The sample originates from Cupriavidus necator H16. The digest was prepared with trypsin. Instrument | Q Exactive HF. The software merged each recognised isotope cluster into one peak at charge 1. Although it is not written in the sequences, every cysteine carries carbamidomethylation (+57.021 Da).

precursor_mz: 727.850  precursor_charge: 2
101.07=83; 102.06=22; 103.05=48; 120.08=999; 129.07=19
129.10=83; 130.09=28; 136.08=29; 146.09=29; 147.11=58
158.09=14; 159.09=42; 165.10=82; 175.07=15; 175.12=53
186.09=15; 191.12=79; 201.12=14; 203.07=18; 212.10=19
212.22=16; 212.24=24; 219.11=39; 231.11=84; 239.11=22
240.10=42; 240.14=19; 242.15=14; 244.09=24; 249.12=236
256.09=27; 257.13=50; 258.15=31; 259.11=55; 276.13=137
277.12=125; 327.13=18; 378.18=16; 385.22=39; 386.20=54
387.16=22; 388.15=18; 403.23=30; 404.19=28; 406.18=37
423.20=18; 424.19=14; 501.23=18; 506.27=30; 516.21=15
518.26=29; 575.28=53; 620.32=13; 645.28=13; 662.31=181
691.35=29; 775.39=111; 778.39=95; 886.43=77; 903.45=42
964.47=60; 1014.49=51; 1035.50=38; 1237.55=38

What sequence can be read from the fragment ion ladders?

Precursor at m/z 727.850 and 2+, hence neutral mass 1453.685 Da.

For the y series, read from the C-terminus and start from water plus a proton (19.018):
y1 147.11: +128.09 = K
y3 403.23: +256.12 = maybe Q + Q
y4 518.26: +115.03 = D
y5 575.28: +57.02 = G
y6 662.31: +87.03 = S
y7 775.39: +113.08 = L/I
y8 903.45: +128.06 = Q
Taking the last y ion from MH+ leaves 551.24 = a gap, left open

Start at 1.007 (a proton) and follow the b series from the N-terminus:
b2 277.12: +276.11 = a mass that would fit E + F
b3 424.19: +147.07 = F

Joining the ladders at b 424.19 and y 903.45: 128.06 = Q

Partial sequence: [276.11 Da]FQQLSGD[256.12 Da]K. Each L may be isoleucine.

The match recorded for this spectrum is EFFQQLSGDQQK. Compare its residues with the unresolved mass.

EF accounts for the 276.11 gap (calc. 276.111).
QQ accounts for the 256.12 gap (calc. 256.117).
The peptide's calculated mass is 1453.684 Da.

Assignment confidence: very high, 99%
Ions assigned: imm Q (101.07); a1+ (102.06); imm F (120.08); y1-H2O+ (129.10); y1-NH3+ (130.09); y1+ (147.11); int(LS) (201.12); int(QL) (242.15); int(DQ) (244.09); a2+ (249.12); int(QQ) (257.13); y2-NH3+ (258.15); b2-H2O+ (259.11); int(FQ) (276.13); b2+ (277.12); y3-H2O+ (385.22); y3-NH3+ (386.20); int(SGDQ) (388.15); y3+ (403.23); int(FQQ) (404.19); b3-H2O+ (406.18); int(FFQ) (423.20); b3+ (424.19); y4-NH3+ (501.23); y4+ (518.26); y5+ (575.28); y6-NH3+ (645.28); y6+ (662.31); y7+ (775.39); y8-NH3+ (886.43); y8+ (903.45); y9-NH3+ (1014.49)